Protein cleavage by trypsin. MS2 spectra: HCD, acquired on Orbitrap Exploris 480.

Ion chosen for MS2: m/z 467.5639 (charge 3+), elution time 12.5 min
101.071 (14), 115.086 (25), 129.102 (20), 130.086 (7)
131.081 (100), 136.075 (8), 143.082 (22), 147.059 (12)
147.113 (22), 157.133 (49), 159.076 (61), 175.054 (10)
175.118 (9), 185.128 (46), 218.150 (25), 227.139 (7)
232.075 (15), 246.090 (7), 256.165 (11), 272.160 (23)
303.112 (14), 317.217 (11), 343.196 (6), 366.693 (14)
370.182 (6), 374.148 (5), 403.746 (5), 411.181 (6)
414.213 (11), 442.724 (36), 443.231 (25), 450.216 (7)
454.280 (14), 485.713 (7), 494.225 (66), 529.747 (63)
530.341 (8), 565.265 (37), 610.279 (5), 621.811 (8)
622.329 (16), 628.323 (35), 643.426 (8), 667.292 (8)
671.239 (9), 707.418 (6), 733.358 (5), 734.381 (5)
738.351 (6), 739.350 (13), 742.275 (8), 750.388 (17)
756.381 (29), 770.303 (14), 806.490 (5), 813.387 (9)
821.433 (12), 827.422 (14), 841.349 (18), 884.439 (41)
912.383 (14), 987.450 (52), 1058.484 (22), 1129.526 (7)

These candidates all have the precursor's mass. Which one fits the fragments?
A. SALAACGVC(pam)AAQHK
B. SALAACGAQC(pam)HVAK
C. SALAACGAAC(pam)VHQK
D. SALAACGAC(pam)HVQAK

B, peptide SALAACGAQC(pam)HVAK.

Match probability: 90%
Assignments:
| m/z | ion |
|---|---|
| 101.071 | Imm-Q |
| 115.086 | AA-CO internal |
| 129.102 | y1-H2O |
| 130.086 | y1-NH3 |
| 131.081 | a2 |
| 143.082 | AA internal |
| 147.059 | AC-CO internal |
| 147.113 | y1 |
| 157.133 | AL-CO internal |
| 159.076 | b2 |
| 175.054 | AC internal |
| 185.128 | AL internal |
| 218.150 | y2 |
| 232.075 | ACG internal |
| 246.090 | AAC internal |
| 256.165 | ALA internal |
| 272.160 | b3 |
| 303.112 | QC(pam) internal |
| 317.217 | y3 |
| 343.196 | b4 |
| 370.182 | y6-NH3(2+) |
| 374.148 | AQC(pam) internal |
| 411.181 | C(pam)HV internal |
| 414.213 | y7(2+) |
| 442.724 | y8(2+) |
| 454.280 | y4 |
| 485.713 | y9-NH3(2+) |
| 494.225 | y9(2+) |
| 529.747 | y10(2+) |
| 565.265 | y11(2+) |
| 621.811 | y12(2+) |
| 628.323 | y5 |
| 739.350 | y6-NH3 |
| 756.381 | y6 |
| 827.422 | y7 |
| 884.439 | y8 |
| 987.450 | y9 |
| 1058.484 | y10 |
| 1129.526 | y11 |